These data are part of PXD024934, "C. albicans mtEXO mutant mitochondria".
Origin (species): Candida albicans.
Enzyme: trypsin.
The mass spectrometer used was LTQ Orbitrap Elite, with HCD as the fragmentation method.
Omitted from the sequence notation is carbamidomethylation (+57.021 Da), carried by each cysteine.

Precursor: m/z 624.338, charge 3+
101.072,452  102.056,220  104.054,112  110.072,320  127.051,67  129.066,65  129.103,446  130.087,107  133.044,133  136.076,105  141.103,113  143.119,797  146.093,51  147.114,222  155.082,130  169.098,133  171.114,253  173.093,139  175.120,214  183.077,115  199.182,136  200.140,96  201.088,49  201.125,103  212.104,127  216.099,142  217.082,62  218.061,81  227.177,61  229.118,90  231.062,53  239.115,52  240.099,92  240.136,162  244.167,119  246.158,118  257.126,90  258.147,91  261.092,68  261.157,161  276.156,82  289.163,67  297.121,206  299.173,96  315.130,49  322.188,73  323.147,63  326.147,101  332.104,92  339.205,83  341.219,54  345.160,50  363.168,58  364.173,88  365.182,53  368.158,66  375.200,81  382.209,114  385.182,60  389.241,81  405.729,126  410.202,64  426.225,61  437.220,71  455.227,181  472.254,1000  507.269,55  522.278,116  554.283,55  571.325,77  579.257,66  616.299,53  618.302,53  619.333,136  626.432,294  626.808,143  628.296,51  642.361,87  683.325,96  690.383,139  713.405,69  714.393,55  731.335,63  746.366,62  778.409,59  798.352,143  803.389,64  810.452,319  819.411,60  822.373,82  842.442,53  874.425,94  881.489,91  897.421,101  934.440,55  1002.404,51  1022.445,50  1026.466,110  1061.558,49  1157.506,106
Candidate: GLQQQGQHLAPAAVPNNK
Reliability: 0.99
Next best: none in contention
Backbone bonds with an ion: 11 of 17; Protein match: MHD domain-containing protein (CAALFM_C400420CA, A0A1D8PL12); Position in protein: 225-242; Organism: Candida albicans; Neutral mass: 1869.992 Da; Residues whose order the peaks leave open: G1-L2, Q4-L9
Explained peaks: y(1) 147.114 | y(2) 261.157 | y(3) 375.200 | y(4) 472.254 | y(5) 571.325 | y(6) 642.361 | y(7) 713.405 | y(8) 810.452 | y(8)²⁺ 405.729 | y(9) 881.489 | b(2) 171.114 | b(3) 299.173 | b(10) 1061.558 | y(1)-H2O 129.103 | y(1)-NH3 130.087 | y(4)-NH3 455.227 | y(15)-NH3²⁺ 778.409 | y(16)-NH3²⁺ 842.442 | b(4)-NH3 410.202 | b(10)-H2O²⁺ 522.278 | a(2) 143.119 | internal-APA 240.136 | internal-HLA 322.188 | internal-GQH 323.147 | internal-PNN 326.147 | internal-PAAV 339.205 | internal-AVPN 382.209 | Q immonium 101.072 | H immonium 110.072
Further peaks fit a co-eluting peptide: EANIKPATDDEATEIEK (3+), giving b(2) 201.088 | y(2) 276.156 | b(3) 315.130 | y(3) 389.241 | y(5) 619.333 | y(7) 819.411 | y(8) 934.440